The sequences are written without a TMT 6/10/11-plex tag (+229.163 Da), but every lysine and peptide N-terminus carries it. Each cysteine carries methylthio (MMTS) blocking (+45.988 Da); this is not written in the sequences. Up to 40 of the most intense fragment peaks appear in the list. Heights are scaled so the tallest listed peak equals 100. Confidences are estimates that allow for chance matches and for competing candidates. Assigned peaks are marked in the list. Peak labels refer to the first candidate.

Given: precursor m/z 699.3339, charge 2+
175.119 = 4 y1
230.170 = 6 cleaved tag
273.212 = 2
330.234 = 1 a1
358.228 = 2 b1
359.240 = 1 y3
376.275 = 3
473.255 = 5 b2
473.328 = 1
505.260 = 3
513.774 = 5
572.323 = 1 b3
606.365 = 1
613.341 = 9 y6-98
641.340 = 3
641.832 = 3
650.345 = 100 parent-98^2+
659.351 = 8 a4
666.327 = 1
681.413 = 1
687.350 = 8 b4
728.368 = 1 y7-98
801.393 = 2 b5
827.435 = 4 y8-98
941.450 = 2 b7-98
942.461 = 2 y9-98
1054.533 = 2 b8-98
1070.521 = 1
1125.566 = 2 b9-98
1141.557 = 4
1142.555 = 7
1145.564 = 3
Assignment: QDVDNAS(+79.97)LAR
Assignment confidence: confident
Modifications: phosphorylation on S7 | Calculated monoisotopic mass: 1396.6551 Da | Bond coverage: 7 of 9 | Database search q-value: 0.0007 | Source protein: Vimentin (Vim, P20152) | Protein positions: 208-217 | Observed mass: 1396.653 Da | Stretches of unproven order: A6-S7, L8-A9

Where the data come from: Sample origin: Mus musculus. Recorded for this sample: strain: C57BL/6J; material: quadriceps muscle; extract: TiO2 phosphopeptide enrichment (acetyl-lysine flow-through); sex: female; mixed groups: young, aged, aged + Corylin, pooled reference. Proteins were cut into peptides with trypsin. Data acquired on Orbitrap Fusion Lumos.